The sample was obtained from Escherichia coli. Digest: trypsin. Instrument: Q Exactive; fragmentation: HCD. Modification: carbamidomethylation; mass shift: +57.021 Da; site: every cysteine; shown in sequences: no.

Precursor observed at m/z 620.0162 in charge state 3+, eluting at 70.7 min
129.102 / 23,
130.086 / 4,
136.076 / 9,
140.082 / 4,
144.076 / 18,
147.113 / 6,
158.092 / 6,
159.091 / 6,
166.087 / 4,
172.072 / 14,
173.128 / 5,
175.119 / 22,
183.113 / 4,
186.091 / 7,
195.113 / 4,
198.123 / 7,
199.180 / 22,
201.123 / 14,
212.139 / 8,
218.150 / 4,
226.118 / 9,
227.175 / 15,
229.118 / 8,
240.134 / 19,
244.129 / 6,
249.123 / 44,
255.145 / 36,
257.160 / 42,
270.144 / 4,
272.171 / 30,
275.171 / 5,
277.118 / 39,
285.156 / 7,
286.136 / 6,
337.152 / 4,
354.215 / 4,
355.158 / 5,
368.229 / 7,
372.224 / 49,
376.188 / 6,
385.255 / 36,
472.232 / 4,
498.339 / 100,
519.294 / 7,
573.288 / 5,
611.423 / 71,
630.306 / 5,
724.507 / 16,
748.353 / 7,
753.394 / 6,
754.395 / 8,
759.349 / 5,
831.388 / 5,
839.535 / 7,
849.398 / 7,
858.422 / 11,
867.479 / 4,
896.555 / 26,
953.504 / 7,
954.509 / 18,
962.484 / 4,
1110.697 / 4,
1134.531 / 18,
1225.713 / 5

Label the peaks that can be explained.
158.09 = y1-NH3; 175.12 = y1; 199.18 = int. II-CO; 201.12 = int. EV-CO; 227.18 = int. II; 229.12 = int. EV; 244.13 = int. KD; 249.12 = a2; 255.15 = y2-NH3; 272.17 = y2; 277.12 = b2; 368.23 = y3-NH3; 376.19 = b3; 385.26 = y3; 498.34 = y4; 611.42 = y5; 724.51 = y6; 748.35 = b6; 831.39 = b7-H2O; 839.54 = y7; 849.40 = b7; 896.56 = y8; 962.48 = b8; 1110.70 = y10; 1134.53 = b10; 1225.71 = y11

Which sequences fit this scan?
FEVEKDTIGDIIILPR
Match confidence: 0.99

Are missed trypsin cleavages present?
Missed after K5; count 1.

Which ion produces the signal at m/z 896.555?
The ion observed at m/z 896.555 is y8. It represents the last 8 residues (GDIIILPR), charge 1+.

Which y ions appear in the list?
y1, y2, y3, y4, y5, y6, y7, y8, y10 and y11.

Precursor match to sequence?
Error +1.1 ppm vs. calculated m/z 620.0155.